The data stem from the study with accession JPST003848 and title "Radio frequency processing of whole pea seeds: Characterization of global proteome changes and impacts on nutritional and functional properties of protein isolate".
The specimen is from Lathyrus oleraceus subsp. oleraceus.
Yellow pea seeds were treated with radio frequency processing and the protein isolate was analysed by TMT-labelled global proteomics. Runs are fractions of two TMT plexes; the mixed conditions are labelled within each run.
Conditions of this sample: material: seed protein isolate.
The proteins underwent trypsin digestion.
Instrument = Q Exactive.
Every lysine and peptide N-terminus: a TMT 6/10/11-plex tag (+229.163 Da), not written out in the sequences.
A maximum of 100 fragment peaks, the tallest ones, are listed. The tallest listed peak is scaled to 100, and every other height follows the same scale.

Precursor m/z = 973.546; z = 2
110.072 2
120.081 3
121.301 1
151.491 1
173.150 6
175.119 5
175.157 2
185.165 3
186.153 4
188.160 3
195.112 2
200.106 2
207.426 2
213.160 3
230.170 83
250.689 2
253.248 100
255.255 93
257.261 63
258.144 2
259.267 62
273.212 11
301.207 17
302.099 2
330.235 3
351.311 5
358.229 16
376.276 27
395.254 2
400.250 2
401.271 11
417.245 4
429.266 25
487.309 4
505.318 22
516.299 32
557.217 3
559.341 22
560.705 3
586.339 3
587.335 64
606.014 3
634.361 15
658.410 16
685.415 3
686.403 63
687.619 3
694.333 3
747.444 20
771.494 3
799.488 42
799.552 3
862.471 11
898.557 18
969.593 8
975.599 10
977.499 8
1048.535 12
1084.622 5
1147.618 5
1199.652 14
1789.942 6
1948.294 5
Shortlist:
#1 AGASAVLVADDIEEK: 0.99
Chemical formula: C79[13C]8H146N18[15N]2O29 | Monoisotopic mass: 1945.0774 Da | Neutral mass: 1945.077 Da | Order taken from the database: none
Annotation: 185.165 is internal VL-CO; 213.160 is internal VL; 230.170 is intact tag; 258.144 is internal SAV; 273.212 is a1; 301.207 is b1; 302.099 is internal ADD; 330.235 is a2; 358.229 is b2; 376.276 is y1; 401.271 is a3; 429.266 is b3; 487.309 is y2-H2O; 505.318 is y2; 516.299 is b4; 559.341 is a5; 587.335 is b5; 634.361 is y3; 658.410 is a6; 686.403 is b6; 747.444 is y4; 771.494 is a7; 799.488 is b7; 862.471 is y5; 898.557 is b8; 969.593 is b9; 977.499 is y6; 1048.535 is y7; 1084.622 is b10; 1199.652 is b11